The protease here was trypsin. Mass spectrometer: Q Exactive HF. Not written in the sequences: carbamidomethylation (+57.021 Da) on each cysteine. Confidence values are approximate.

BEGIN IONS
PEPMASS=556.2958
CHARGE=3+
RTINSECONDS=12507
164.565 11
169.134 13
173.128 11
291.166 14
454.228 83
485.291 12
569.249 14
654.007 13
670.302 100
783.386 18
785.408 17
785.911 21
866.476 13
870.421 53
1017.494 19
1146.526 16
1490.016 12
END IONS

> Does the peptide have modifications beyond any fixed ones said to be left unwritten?
No, none to report.

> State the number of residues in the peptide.
Number of residues: 15.

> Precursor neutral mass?
The expression (m/z − 1.00728) × 3 evaluates to 1665.866 Da.

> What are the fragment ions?
670.302 [y6] | 454.228 [y4] | 870.421 [y8] | 785.911 [y14++ M+1] | 1017.494 [y9] | 783.386 [y7] | 785.408 [y14++] | 1146.526 [y10] | 569.249 [y5] | 291.166 [y3] | 866.476 [b8-H2O]

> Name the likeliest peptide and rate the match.
  PPVKVEFSLTDYGSK - 0.99

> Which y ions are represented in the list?
y3, y4, y5, y6, y7, y8, y9, y10 and y14.